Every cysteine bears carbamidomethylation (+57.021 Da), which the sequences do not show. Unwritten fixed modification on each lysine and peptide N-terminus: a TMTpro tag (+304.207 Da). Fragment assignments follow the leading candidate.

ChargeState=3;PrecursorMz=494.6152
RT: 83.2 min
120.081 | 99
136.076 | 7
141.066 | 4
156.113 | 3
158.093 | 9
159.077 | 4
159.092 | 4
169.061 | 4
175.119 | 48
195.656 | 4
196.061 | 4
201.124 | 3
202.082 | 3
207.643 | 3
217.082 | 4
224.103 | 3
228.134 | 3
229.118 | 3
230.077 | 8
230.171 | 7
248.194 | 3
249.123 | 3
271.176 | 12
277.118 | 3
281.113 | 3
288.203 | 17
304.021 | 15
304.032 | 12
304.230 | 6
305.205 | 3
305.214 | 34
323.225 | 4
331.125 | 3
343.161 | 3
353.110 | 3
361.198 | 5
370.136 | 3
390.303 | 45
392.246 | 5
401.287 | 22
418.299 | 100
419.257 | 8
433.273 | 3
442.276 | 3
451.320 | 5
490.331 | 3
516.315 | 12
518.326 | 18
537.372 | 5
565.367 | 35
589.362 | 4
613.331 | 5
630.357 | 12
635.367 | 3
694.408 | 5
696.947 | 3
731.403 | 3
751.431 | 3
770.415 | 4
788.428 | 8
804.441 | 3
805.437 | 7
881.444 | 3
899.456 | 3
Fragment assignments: 120.08 = immonium F, 141.07 = int GT-18, 158.09 = y1-17, 159.08 = int GT, 175.12 = y1, 201.12 = int DI-28, 202.08 = int ND-28, 229.12 = int DI, 230.08 = int ND, 249.12 = int FE-28, 271.18 = y2-17, 277.12 = int FE, 288.20 = y2, 305.21 = intact tag, 331.13 = int TND, 343.16 = int NDI, 390.30 = a1, 401.29 = y3, 418.30 = b1, 516.32 = y4, 537.37 = a2, 565.37 = b2, 613.33 = y5-17, 630.36 = y5, 694.41 = b3, 731.40 = y6, 751.43 = b4, 770.42 = y7-18, 788.43 = y7, 899.46 = y8-18
Peptide matches:
#1 IFEGTNDILR | confident, 99%
Mods: only the fixed ones
Chemical formula: C60[13C]7H109N15[15N]2O20
Theoretical neutral mass: 1480.8210 Da
Error: +1.8 ppm
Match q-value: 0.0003
Protein's organism: Rattus norvegicus
Residues the ladder does not order: none

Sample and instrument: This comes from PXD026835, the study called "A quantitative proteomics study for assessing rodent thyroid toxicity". Species sampled: Rattus norvegicus. Sample conditions: strain: Wistar (RjHan:WI), male; material: liver; fraction: 2. The digesting enzyme was trypsin. MS2 spectra: HCD, acquired on Q Exactive HF.